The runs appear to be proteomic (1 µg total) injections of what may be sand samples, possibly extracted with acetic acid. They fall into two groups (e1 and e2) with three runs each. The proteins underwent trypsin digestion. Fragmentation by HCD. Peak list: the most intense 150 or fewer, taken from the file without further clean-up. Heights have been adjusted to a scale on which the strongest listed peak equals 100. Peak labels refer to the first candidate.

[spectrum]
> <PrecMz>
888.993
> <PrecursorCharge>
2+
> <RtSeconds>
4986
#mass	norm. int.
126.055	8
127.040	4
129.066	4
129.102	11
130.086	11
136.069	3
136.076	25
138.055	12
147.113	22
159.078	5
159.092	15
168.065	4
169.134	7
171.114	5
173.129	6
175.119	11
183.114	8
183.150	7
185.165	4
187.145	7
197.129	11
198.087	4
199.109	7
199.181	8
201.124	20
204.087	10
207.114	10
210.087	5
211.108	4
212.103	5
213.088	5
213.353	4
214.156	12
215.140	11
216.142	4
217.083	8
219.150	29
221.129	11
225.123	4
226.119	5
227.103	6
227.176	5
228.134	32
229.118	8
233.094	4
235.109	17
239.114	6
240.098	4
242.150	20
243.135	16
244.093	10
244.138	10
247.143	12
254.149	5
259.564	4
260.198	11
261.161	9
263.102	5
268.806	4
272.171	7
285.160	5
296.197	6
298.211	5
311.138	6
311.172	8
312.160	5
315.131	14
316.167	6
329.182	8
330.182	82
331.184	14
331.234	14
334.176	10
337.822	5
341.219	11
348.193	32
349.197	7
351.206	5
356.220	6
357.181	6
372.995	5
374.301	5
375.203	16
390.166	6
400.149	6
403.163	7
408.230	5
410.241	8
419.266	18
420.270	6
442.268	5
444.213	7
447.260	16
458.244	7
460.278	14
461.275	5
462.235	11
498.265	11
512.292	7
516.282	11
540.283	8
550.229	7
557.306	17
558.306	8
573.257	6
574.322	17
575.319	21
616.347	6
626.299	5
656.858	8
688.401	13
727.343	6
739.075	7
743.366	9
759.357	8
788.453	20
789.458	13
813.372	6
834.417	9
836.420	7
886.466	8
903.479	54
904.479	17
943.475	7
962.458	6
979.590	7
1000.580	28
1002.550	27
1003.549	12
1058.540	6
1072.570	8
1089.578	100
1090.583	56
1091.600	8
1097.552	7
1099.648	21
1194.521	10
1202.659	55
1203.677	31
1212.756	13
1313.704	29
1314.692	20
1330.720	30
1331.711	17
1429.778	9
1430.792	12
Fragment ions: 129.102 = y(1)-H2O; 130.086 = y(1)-NH3; 147.113 = y(1); 173.129 = a(2); 183.114 = b(2)-H2O; 187.145 = int. TL-CO; 197.129 = int. TL-H2O; 201.124 = b(2); 207.114 = int. SF-CO; 214.156 = int. QL-CO; 215.140 = int. TL; 216.142 = int. TL iso1; 217.083 = int. DT; 219.150 = int. FV-CO; 228.134 = int. VQ; 235.109 = int. SF; 242.150 = int. QL; 244.093 = int. NE; 247.143 = int. FV; 260.198 = y(2); 311.172 = int. QLS-H2O; 315.131 = int. NEA; 316.167 = int. SFV-H2O; 329.182 = int. QLS; 330.182 = b(3)-H2O; 331.184 = b(3)-H2O iso1; 331.234 = y(3); 334.176 = int. SFV; 341.219 = int. VQL; 348.193 = b(3); 349.197 = b(3) iso1; 375.203 = int. FVQ; 419.266 = a(4); 420.270 = a(4) iso1; 442.268 = y(4)-H2O; 447.260 = b(4); 460.278 = y(4); 462.235 = int. SFVQ; 557.306 = b(5)-H2O; 558.306 = b(5)-H2O iso1; 574.322 = y(5); 575.319 = b(5); 656.858 = y(12)-H2O^2+; 688.401 = b(6); 788.453 = y(7); 789.458 = y(7) iso1; 903.479 = y(8); 904.479 = y(8) iso1; 1002.550 = y(9); 1003.549 = y(9) iso1; 1072.570 = b(10)-H2O; 1089.578 = y(10); 1090.583 = y(10) iso1; 1202.659 = y(11); 1313.704 = y(12)-NH3; 1330.720 = y(12); 1429.778 = y(13); 1430.792 = y(13) iso1
Plausible peptides: {"LSFVQLSVDTLNEAIK": "99%"}
PTMs: none; Formula: C80H133N19O26; Observed mass: 1775.971 Da; Stretches of unproven order: L1-S2, T10-L11